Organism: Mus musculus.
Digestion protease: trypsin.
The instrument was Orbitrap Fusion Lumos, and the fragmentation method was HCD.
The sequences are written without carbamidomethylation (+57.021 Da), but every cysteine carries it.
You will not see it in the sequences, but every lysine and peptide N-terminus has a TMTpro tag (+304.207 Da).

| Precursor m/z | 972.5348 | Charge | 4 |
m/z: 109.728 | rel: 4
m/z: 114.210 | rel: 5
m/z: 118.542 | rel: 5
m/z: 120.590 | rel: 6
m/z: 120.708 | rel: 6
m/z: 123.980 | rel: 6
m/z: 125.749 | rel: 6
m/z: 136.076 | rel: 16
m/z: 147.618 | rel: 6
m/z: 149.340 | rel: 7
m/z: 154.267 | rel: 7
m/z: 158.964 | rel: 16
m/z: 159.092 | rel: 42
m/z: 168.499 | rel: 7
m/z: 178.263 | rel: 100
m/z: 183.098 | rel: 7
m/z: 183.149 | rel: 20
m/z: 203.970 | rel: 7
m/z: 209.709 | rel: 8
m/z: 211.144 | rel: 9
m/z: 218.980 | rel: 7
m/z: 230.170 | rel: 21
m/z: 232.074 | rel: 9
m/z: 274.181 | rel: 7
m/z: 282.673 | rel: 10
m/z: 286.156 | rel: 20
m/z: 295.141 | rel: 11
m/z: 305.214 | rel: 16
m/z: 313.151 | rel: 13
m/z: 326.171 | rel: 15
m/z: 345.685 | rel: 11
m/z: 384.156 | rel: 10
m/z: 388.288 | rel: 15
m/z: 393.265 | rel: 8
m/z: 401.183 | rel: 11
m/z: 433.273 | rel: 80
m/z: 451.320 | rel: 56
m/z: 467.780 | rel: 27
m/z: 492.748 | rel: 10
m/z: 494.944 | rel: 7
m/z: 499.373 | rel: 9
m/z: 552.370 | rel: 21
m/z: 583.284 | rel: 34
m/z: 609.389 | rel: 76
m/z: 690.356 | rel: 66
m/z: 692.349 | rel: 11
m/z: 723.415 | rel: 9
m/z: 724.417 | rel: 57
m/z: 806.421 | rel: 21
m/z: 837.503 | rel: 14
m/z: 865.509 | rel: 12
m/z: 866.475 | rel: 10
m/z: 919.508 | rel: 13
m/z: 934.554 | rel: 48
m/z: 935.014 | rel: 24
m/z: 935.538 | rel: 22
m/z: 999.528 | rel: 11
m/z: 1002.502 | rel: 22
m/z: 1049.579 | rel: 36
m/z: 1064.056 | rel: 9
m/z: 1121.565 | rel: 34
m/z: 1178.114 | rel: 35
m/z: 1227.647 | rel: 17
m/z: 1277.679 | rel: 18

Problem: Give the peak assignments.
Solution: 451.320: y1, 552.370: y2, 609.389: y3, 724.417: y4, 837.503: y5, 934.554: y6, 467.780: y6(2+), 1049.579: y7, 433.273: b1, 690.356: b3, 1002.502: b6, 935.014: b11(2+), 999.528: b12(2+), 1064.056: b13(2+), 1121.565: b14(2+), 1178.114: b15(2+), 1227.647: b16(2+), 183.149: internal-PL-CO, 211.144: internal-PL, 286.156: internal-VW, 295.141: internal-PSQ-H2O, 313.151: internal-PSQ, 326.171: internal-DPL, 401.183: internal-WVD, 806.421: internal-KEED, 136.076: Imm-Y, 159.092: Imm-W, 305.214: tag ion

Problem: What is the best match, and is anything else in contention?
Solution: QPCPSQYSAIKEEDLVVWVDPLDGTK - 0.90

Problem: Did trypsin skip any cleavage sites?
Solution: It contains 1, located after K11.